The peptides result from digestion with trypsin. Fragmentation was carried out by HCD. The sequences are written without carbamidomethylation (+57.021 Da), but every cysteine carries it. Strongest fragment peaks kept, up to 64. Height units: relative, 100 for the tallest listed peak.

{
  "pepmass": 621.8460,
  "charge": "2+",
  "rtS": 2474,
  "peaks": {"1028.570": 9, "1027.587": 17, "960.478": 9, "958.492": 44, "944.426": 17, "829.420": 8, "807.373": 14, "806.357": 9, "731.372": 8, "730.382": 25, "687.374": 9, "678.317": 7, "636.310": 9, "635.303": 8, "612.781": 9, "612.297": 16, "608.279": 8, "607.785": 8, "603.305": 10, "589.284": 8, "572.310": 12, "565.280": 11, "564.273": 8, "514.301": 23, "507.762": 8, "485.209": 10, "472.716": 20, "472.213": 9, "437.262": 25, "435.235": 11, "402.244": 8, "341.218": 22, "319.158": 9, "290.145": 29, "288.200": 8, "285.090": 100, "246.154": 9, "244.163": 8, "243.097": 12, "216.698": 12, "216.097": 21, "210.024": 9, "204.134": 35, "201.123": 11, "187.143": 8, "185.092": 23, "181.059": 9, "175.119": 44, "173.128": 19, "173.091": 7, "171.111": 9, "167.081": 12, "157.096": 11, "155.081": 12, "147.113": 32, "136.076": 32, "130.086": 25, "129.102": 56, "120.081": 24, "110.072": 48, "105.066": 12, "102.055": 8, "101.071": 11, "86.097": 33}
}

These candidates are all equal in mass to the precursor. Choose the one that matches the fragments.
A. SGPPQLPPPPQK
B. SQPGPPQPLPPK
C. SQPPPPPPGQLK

Candidate B.

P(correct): 99%
Explained peaks: 86.097 imm(L/I); 101.071 imm(Q); 129.102 y1-H2O; 130.086 y1-NH3; 147.113 y1; 216.097 b2; 244.163 y2; 341.218 y3; 437.262 y8++; 514.301 y10++; 564.273 b6; 1027.587 y10